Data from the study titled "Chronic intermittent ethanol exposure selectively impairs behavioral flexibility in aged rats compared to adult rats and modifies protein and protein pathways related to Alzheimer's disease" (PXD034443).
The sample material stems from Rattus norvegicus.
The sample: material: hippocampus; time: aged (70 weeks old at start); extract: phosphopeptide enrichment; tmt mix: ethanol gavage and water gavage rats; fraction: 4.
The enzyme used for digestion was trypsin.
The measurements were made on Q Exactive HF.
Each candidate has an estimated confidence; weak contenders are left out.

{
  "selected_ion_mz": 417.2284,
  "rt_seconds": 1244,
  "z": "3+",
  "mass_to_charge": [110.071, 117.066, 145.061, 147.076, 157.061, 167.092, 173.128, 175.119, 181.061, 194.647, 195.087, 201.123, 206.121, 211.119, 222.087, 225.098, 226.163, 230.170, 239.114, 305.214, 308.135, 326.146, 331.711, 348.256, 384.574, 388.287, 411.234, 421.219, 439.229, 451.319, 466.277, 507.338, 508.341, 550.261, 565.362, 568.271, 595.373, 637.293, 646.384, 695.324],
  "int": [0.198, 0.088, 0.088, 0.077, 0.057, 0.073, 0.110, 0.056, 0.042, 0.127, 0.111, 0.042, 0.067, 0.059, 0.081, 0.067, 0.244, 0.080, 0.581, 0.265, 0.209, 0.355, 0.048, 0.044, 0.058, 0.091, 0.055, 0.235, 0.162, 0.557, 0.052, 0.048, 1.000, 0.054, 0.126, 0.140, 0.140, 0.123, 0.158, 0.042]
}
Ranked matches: {"THSIESSGK[TMTpro]": "99%"}
Chemical formula: C46[13C]7H89N13[15N]2O19; Calculated monoisotopic mass: 1248.6635 Da; Mass error: -0.1 ppm; Matched intensity: 77%; Backbone bonds with an ion: 7 of 8; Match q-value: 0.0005; Protein: mitogen-activated protein kinase kinase (Map2k4, A0ABK0L269); Measured neutral mass: 1248.663 Da; Order not shown by the fragments: T1-H2
Interpreted peaks: imm H 110.071, internal SG-CO 117.066, internal SG 145.061, internal SI-CO 173.128, internal SI 201.123, a2 211.119, internal HS 225.098, y1++ 226.163, b2 239.114, tag ion 305.214, b3-H2O 308.135, b3 326.146, a4 411.234, b4-H2O 421.219, b4 439.229, y1 451.319, y2 508.341, b5-H2O 550.261, b5 568.271, y3 595.373, b6-H2O 637.293